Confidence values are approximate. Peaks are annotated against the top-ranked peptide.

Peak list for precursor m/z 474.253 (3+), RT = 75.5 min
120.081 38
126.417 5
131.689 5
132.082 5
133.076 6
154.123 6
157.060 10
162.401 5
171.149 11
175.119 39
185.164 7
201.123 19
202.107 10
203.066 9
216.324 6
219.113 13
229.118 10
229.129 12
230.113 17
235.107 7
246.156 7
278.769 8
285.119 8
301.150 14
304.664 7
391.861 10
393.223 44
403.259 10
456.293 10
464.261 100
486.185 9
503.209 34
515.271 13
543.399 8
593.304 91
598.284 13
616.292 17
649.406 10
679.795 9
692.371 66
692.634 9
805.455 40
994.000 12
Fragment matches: 175.119 is y1 | 246.156 is y2 | 393.223 is y3 | 464.261 is y4 | 593.304 is y5 | 692.371 is y6 | 805.455 is y7 | 203.066 is b2 | 503.209 is b5 | 616.292 is b6 | 229.129 is y2-NH3 | 486.185 is b5-NH3 | 598.284 is b6-H2O | 201.123 is int VE-CO | 219.113 is int AF | 229.118 is int VE | 230.113 is int TQ | 301.150 is int TQA | 120.081 is imm F
Leading candidate: SDTQAIIVEAFAR
Estimated confidence: very strong
PTMs: none; Molecular formula: C62H101N17O21; Cleavages seen: 9 of 12; From protein: 2,3,4,5-tetrahydropyridine-2,6-dicarboxylate N-succinyltransferase (dapD, A0A2K8U6Y6); Position in protein: 2-14

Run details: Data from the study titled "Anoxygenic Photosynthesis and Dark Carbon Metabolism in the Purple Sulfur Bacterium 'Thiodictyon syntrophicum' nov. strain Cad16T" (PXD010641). The biological material was derived from Candidatus Thiodictyon syntrophicum str. Cad16. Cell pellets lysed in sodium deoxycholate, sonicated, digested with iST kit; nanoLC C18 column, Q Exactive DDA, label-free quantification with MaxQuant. Recorded for this sample: strain: Cad16T; genome: GCA_002813775.1; material: cells from in situ dialysis bag culture; medium: autotrophic Pfennig's medium II; setting: Lake Cadagno chemocline, in situ. Proteins were subjected to digestion with trypsin. The peptide ions were fragmented by HCD; the mass spectrometer was Q Exactive.